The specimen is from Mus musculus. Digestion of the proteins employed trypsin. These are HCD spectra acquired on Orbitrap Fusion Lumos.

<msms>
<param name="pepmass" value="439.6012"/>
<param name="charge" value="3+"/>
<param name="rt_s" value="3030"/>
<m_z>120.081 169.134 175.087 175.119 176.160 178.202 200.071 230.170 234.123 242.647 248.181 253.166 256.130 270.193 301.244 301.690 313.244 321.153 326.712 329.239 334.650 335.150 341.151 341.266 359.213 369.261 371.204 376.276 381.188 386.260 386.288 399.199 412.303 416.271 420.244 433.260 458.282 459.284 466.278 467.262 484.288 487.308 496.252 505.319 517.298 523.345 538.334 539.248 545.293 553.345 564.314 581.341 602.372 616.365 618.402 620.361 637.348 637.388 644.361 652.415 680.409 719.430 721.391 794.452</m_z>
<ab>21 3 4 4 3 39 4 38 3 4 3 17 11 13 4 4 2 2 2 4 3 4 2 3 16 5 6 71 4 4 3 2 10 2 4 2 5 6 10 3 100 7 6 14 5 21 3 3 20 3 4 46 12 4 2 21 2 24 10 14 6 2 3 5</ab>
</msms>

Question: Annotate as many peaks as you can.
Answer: y1 at 376.276, y2 at 523.345, y3 at 637.388, b2 at 270.193, b3 at 369.261, b4 at 484.288, b4^2 at 242.647, b5 at 581.341, b6 at 680.409, b7 at 794.452, y3-17 at 620.361, y4-17 at 719.430, b2-17 at 253.166, b4-18 at 466.278, b4-17 at 467.262, b5-17 at 564.314, a3 at 341.266, a5 at 553.345, a6 at 652.415, int RVD at 371.204, immonium F at 120.081, intact tag at 230.170

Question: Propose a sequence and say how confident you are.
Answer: LRVDPVNFK[TMT6plex], probability 0.99

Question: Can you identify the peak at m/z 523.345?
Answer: Peak m/z 523.345 -> y2: the last 2 residues (FK), charge 1+.

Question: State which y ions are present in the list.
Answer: y1, y2 and y3.